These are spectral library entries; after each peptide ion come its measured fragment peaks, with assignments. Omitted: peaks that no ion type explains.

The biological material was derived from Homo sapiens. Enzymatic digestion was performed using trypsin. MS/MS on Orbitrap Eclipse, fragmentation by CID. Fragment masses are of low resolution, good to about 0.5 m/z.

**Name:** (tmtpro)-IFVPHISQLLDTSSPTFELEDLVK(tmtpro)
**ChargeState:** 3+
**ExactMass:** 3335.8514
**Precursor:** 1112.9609
{451.3, 45} y1+ / {550.3, 23} y2+ / {670.4, 19} b9++ / {784.6, 44} b11++ / {834.7, 17} y12++ or b12++ / {907.5, 21} y5+ /
{913.2, 54} b14-H2O++ / {922.1, 24} b14++ / {1020.7, 30} y6+ / {1021.6, 18} y6+ iso1 / {1080.6, 23} b7-H2O+ / {1094.6, 22} b17++ /
{1149.5, 33} y7+ / {1159.3, 33} b18++ / {1216.1, 41} b19++ / {1226.7, 21} b8+ / {1278.7, 24} y8-H2O+ / {1337.8, 26} b21++ /
{1394.4, 60} b22++ / {1444.0, 100} b23++ / {1494.7, 64} y10+ / {1495.7, 27} y10+ iso1 / {1581.6, 27} y11+ / {1582.6, 25} y11+ iso1
$$$$
Conf.: 0.99

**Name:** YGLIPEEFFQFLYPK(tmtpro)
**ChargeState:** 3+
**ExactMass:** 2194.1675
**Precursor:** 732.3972
{274.7, 14} y2++ / {356.2, 8} y3++ / {419.3, 3} a4+ / {447.2, 5} b4+ / {448.2, 1} b4+ iso1 / {451.3, 6} y1+ /
{452.2, 1} y1+ iso1 / {548.4, 100} y2+ / {549.3, 22} y2+ iso1 / {686.5, 14} b11++ / {697.3, 3} y8++ / {711.4, 14} y3+ /
{712.4, 5} y3+ iso1 / {743.1, 30} b12++ / {824.6, 91} y4+ or b13++ / {875.1, 14} y11++ / {949.4, 1} b8+ / {1224.5, 3} b10+ /
{1225.5, 2} b10+ iso1 / {1371.6, 6} b11+ / {1372.6, 5} b11+ iso1 / {1484.6, 9} b12+ / {1485.6, 9} b12+ iso1 / {1647.7, 6} b13+ /
{1648.7, 6} b13+ iso1
$$$$
Conf.: 0.99

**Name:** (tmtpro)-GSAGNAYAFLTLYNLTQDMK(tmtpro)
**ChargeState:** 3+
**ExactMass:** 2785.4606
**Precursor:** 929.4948
{451.3, 64} y1+ / {452.3, 17} y1+ iso1 / {582.3, 40} y2+ / {670.5, 36} b11-H2O++ / {679.4, 21} b11++ or y3-H2O+ / {697.4, 49} y3+ /
{727.0, 100} b12-H2O++ / {817.7, 28} b13++ / {825.4, 30} y4+ / {865.6, 16} b14-H2O++ / {972.7, 27} b16-H2O++ / {981.8, 31} b16++ /
{996.4, 25} b8+ / {1094.2, 20} b18-H2O++ / {1103.3, 40} b18++ / {1143.5, 29} b9+ / {1144.6, 15} b9+ iso1 / {1153.6, 23} y7+ /
{1154.6, 17} y7+ iso1 / {1168.8, 22} b19++ / {1256.6, 20} b10+ / {1316.7, 16} y8+ / {1317.7, 14} y8+ iso1 / {1470.7, 16} b12+
$$$$
Conf.: 0.99